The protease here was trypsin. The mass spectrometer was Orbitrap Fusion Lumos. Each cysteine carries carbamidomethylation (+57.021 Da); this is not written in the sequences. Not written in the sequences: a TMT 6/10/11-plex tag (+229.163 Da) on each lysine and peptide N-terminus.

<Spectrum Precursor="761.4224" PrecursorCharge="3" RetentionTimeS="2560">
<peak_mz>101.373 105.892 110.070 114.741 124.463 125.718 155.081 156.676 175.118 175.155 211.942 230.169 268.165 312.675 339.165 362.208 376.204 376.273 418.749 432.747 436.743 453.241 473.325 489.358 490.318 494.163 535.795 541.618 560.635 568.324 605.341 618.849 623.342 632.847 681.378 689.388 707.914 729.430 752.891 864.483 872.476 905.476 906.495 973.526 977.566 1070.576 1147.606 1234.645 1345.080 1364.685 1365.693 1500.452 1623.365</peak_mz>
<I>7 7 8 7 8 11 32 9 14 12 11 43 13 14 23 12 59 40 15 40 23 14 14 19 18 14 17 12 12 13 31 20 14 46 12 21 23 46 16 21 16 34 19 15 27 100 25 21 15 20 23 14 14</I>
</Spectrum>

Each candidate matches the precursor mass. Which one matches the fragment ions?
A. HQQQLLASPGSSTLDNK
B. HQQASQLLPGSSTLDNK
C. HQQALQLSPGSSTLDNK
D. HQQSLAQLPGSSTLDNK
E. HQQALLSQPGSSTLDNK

A, which is HQQQLLASPGSSTLDNK. How many b and y ions does each candidate match? 12 for A, 7 for B, 8 for C, 7 for D and 7 for E.

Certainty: 0.99
Matched peaks: imm. H at 110.070; cleaved tag at 230.169; b4^2 at 376.204; y1 at 376.273; b5^2 at 432.747; y2 at 490.318; b8^2 at 568.324; y3 at 605.341; b3 at 623.342; b5 at 864.483; y6 at 906.495; b6 at 977.566; y9 at 1147.606; y10 at 1234.645